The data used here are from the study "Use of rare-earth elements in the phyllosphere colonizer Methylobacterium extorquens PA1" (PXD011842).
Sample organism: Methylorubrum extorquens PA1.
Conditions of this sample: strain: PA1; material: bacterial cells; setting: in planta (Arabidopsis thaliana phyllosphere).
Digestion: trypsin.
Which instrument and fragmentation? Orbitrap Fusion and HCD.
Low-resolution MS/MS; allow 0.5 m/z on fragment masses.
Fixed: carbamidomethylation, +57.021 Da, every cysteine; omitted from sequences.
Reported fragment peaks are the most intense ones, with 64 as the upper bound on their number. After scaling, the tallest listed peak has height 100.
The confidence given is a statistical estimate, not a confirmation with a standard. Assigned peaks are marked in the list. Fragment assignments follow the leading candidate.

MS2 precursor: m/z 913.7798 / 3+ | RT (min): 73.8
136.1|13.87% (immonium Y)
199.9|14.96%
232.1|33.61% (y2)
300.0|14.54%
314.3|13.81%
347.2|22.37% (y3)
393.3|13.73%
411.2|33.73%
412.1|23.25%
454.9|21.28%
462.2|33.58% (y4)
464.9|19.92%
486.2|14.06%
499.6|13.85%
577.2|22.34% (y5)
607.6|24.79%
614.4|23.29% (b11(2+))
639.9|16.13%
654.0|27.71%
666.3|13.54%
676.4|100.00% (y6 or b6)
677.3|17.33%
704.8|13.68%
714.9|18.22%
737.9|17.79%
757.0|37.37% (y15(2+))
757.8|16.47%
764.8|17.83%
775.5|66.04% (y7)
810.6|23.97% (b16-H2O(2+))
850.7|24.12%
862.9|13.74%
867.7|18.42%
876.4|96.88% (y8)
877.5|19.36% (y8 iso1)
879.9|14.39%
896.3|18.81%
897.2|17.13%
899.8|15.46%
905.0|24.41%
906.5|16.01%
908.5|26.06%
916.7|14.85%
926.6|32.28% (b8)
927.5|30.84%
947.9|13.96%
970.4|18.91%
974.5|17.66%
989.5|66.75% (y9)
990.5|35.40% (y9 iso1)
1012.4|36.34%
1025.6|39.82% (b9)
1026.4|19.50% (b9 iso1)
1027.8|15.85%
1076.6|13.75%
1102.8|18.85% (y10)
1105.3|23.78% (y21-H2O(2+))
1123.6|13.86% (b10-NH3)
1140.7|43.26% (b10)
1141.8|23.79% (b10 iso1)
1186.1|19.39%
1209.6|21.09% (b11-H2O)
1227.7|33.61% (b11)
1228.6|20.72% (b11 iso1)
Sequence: RGGEIYSYVDSPAGGQIITVVDDDGR
Reliability: confident, 99%
Alternative assignments: none found
Molecular formula: C117H183N33O43
Theoretical neutral mass: 2738.3148 Da
Precursor error: +1.0 ppm
Bond coverage: 12 of 25
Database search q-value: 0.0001
Precursor neutral mass: 2738.318 Da